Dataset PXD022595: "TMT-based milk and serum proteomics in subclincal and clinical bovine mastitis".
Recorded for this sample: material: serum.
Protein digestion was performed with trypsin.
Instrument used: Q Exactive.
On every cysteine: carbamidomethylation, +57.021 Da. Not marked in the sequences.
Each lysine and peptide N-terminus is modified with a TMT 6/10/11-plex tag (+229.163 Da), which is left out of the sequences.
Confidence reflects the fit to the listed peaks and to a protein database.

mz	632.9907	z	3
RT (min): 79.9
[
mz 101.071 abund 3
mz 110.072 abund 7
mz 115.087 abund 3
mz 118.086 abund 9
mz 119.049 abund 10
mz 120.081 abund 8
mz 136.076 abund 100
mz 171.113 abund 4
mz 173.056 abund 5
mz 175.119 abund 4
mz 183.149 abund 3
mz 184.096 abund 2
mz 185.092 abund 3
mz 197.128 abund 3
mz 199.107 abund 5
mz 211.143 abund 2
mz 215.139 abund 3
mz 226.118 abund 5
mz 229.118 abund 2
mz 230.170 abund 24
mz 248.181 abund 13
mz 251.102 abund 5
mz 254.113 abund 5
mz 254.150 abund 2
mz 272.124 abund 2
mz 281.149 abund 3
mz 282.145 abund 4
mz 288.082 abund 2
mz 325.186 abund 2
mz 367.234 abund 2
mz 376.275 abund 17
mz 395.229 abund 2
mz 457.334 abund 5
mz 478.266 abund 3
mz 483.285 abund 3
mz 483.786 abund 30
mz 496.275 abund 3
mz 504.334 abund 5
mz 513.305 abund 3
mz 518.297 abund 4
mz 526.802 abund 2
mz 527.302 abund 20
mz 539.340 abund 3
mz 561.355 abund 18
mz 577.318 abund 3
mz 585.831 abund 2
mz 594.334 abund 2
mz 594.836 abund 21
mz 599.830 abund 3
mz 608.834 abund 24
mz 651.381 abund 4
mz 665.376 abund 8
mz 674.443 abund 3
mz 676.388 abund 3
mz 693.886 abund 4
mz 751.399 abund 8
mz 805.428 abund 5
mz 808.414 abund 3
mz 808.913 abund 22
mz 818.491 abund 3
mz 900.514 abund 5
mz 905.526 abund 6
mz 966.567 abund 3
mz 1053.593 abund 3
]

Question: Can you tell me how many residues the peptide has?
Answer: Length: 12 residues.

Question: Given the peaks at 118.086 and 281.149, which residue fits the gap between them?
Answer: For a gap of 163.063, the match is tyrosine (Y), with residue mass 163.063.

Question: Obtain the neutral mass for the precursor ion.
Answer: 1895.950 Da; that is (m/z − 1.00728) times 3.

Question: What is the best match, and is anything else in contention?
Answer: KTYDSYLGDDYV
Assignment confidence: 99%

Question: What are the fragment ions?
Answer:
| m/z | ion |
|---|---|
| 136.076 | Y immonium |
| 483.786 | b4 2+ |
| 230.170 | whole tag |
| 608.834 | b6 2+ |
| 808.913 | b10 2+ |
| 527.302 | b5 2+ |
| 118.086 | y1 |
| 665.376 | b7 2+ |
| 751.399 | b9 2+ |
| 251.102 | internal-SY |
| 173.056 | internal-GD |
| 693.886 | b8 2+ |
| 171.113 | internal-LG |
| 518.297 | b5-H2O 2+ |
| 281.149 | y2 |
| 966.567 | b4 |
| 599.830 | b6-H2O 2+ |
| 1053.593 | b5 |
| 288.082 | internal-GDD |